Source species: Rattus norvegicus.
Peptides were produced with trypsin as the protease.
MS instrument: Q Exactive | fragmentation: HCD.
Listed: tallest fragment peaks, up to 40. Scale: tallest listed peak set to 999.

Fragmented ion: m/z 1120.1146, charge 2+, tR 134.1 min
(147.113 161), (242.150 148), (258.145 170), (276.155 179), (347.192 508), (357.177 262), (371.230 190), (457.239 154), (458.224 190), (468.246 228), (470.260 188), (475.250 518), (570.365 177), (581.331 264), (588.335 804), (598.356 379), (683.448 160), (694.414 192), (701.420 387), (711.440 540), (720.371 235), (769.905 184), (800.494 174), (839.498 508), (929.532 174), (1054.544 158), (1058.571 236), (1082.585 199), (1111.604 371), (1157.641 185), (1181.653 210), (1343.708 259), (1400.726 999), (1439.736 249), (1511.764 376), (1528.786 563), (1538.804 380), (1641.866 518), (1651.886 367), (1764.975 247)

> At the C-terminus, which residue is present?
That is lysine (K).

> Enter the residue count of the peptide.
The peptide has 20 residues.

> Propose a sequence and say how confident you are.
1. KLENLLQGGEVEEVILQAEK (prob. 0.99)

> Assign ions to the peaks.
1400.726: y(13), 588.335: y(5), 1528.786: y(14), 711.440: b(6), 1641.866: y(15), 475.250: y(4), 347.192: y(3), 839.498: b(7), 701.420: y(6), 1538.804: b(14), 598.356: b(5), 1511.764: y(14)-NH3, 1111.604: precursor-NH3++, 1651.886: b(15), 581.331: b(5)-NH3, 357.177: LEN internal, 1343.708: y(12), 1439.736: b(13), 1764.975: b(16), 1058.571: y(9), 720.371: b(13)++, 468.246: b(4)-NH3, 1181.653: b(11), 1082.585: b(10), 694.414: b(6)-NH3, 371.230: b(3), 458.224: y(4)-NH3, 470.260: LENL internal, 1157.641: y(10), 769.905: b(14)++, 276.155: y(2), 570.365: a(5), 929.532: y(8), 800.494: y(7), 258.145: y(2)-H2O, 147.113: y(1), 683.448: a(6), 457.239: y(4)-H2O, 242.150: LQ internal

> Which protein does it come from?
NADH dehydrogenase [ubiquinone] 1 alpha subcomplex subunit 5 (Ndufa5, Q63362), residues 67 to 86; the same sequence is also encoded elsewhere (other genes: 1).

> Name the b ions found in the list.
b3, b5, b6, b7, b10, b11, b13, b14, b15 and b16.

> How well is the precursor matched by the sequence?
The expected m/z is 1120.1126, making the error +1.7 ppm.